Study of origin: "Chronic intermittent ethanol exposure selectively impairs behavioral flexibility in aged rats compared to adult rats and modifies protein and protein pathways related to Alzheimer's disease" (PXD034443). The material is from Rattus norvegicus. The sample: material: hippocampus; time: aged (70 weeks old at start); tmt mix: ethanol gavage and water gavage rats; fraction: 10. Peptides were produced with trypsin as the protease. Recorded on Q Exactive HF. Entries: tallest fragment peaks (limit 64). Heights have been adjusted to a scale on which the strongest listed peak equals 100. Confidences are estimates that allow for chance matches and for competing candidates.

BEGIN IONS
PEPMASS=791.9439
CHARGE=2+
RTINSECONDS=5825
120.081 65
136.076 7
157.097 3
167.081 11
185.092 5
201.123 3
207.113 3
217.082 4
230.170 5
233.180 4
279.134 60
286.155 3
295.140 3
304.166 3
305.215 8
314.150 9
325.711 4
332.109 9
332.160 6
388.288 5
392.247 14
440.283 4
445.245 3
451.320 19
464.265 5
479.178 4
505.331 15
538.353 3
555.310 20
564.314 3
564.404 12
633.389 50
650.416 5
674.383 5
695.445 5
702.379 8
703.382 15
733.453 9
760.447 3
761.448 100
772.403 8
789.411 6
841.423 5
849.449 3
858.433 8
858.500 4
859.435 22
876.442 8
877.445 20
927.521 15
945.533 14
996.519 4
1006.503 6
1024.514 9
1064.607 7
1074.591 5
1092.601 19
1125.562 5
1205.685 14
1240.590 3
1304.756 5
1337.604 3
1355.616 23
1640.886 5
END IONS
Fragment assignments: {"120.081": "Imm-F", "136.076": "Imm-Y", "157.097": "internal PS-CO", "167.081": "internal PS-H2O", "185.092": "internal PS", "279.134": "y2", "305.215": "tag ion", "314.150": "internal PSF-H2O", "332.160": "internal PSF", "392.247": "b1", "445.245": "internal PSFL", "505.331": "b2", "633.389": "b3", "733.453": "a4", "761.448": "b4", "858.500": "b5", "927.521": "b6-H2O", "945.533": "b6", "1064.607": "a7", "1074.591": "b7-H2O", "1092.601": "b7", "1205.685": "b8", "1304.756": "b9"}
Possible identities:
1) (tmtpro)-SLQQPSFLVPY 0.99
Modified residues: a TMTpro tag on the N-terminus
Chemical formula: C69[13C]7H116N14[15N]2O20
Precursor mass error: +0.3 ppm
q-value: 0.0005
Peptide ends: one end was not made by the enzyme
Order taken from the database: P10-Y11